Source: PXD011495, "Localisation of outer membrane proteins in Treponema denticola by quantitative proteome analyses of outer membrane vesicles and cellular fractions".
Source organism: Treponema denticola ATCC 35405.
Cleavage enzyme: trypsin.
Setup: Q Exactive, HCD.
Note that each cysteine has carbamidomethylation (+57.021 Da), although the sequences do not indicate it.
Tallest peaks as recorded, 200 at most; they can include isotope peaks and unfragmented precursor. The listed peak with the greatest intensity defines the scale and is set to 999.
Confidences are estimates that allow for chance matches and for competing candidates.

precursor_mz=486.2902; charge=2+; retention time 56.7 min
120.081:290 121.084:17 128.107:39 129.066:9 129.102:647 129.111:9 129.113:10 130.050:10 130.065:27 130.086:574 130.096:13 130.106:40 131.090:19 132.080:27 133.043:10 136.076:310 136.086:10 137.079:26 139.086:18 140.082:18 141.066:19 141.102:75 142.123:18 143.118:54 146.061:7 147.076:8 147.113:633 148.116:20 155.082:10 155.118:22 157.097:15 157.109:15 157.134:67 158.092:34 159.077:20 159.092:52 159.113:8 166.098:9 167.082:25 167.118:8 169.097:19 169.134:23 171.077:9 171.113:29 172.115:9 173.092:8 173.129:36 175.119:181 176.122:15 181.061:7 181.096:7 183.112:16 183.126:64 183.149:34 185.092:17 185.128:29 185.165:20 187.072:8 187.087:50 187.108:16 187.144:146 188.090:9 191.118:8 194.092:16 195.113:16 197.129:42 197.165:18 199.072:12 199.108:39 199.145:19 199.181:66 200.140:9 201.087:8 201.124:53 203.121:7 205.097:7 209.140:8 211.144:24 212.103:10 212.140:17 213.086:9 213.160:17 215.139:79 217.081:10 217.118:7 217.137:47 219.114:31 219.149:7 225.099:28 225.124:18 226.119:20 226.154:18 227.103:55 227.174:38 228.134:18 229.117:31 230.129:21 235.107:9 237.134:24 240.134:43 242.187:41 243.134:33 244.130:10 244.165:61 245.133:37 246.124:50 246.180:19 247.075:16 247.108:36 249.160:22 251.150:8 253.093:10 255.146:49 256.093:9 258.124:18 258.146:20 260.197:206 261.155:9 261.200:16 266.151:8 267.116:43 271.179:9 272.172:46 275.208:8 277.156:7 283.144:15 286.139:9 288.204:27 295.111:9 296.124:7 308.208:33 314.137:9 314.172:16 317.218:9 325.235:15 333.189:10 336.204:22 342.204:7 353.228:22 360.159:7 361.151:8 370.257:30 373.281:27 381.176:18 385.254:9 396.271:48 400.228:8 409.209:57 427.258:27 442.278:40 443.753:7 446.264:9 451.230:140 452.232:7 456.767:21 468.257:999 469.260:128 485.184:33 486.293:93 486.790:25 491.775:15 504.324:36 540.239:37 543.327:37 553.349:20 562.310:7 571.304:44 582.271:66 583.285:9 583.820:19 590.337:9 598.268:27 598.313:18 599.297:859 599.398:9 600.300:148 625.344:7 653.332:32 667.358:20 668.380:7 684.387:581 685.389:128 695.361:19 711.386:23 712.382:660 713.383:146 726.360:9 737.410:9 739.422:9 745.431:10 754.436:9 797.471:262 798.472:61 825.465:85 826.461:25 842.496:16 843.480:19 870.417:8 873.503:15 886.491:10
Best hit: [+26.0157]-RAVDMLIK
Confidence in the match: 85%
Next best: none of these (15%)
Calculated mass: 970.5634 Da
Mass error: +2.5 ppm
Share of listed intensity explained: 64%
Cleavages seen: 6 of 7
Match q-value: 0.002
Protein: Glycine reductase complex selenoprotein GrdB2 (grdB-2, Q73KU8)
Organism: Treponema denticola
Order not fixed by the main ion series: A2-V3
Interpreted peaks: 468.257 is b4, 599.297 is b5, 712.382 is b6, 129.102 is y1-H2O, 147.113 is y1, 684.387 is a6, 130.086 is y1-NH3, 797.471 is a7, 260.197 is y2, 600.300 is b5 13C, 713.383 is b6 13C, 451.230 is b4-NH3, 685.389 is a6 13C, 469.260 is b4 13C, 486.293 is prec++, 825.465 is b7, 199.181 is int. LI-CO, 582.271 is b5-NH3, 183.126 is b1, 798.472 is a7 13C, 143.118 is int. AV-CO, 217.137 is int. ML-CO, 571.304 is a5, 242.187 is y2-H2O, 227.174 is int. LI, 245.133 is int. ML, 504.324 is y4, 171.113 is int. AV, 373.281 is y3, 826.461 is b7 13C, 237.134 is b2-NH3, 353.228 is b3, 336.204 is b3-NH3, 148.116 is y1 13C, 226.119 is b4-NH3++, 695.361 is b6-NH3, 131.090 is y1-NH3 13C, 247.075 is int. DM, 261.200 is y2 13C, 325.235 is a3, 129.113 is immonium R, 172.115 is int. AV 13C, 286.139 is int. AVD, 452.232 is b4-NH3 13C, 360.159 is int. DML